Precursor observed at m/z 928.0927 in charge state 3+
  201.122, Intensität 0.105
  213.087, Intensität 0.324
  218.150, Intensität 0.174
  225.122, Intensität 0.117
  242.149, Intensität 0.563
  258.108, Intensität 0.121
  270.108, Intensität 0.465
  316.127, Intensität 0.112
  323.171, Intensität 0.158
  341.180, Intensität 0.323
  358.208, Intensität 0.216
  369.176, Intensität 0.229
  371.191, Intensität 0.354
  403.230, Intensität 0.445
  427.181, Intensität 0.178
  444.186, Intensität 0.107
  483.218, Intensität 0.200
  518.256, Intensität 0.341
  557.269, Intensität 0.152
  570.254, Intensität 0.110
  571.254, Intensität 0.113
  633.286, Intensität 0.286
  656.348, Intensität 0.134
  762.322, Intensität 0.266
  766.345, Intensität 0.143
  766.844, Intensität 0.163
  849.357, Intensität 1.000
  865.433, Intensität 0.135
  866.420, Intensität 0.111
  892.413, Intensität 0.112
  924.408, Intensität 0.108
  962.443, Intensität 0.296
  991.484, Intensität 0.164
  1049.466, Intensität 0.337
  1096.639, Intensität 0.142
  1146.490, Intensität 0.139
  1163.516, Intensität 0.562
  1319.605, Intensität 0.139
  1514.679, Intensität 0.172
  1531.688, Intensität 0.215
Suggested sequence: IQEWVNNGYFPDGVNSLSEDDGQAK
How sure: high, 99%
Modifications: none; Error: +1.6 ppm; Matched intensity: 79%; Cleavages seen: 14 of 24; Observed mass: 2781.256 Da; Order not shown by the fragments: I1-Q2, V5-F10, P11-D12, G13-V14, G22-Q23, A24-K25
Matched peaks:
201.122 y2-17
213.087 internal-PD
218.150 y2
225.122 b2-17
242.149 b2
258.108 internal-QE
270.108 internal-PDG
316.127 internal-EW
369.176 internal-PDGV
371.191 b3
403.230 y4
444.186 internal-QEW
483.218 internal-PDGVN
518.256 y5
557.269 b4
570.254 internal-PDGVNS
633.286 y6
762.322 y7
766.345 y15^2
766.844 y15^2 iso1
849.357 y8
866.420 b7-18
962.443 y9
1049.466 y10
1146.490 y11-17
1163.516 y11
1319.605 y13
1531.688 y15

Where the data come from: Recorded for this sample: organism: human gut metagenome; material: feces. Proteolysis was carried out with trypsin. The mass spectrometer was Q Exactive HF.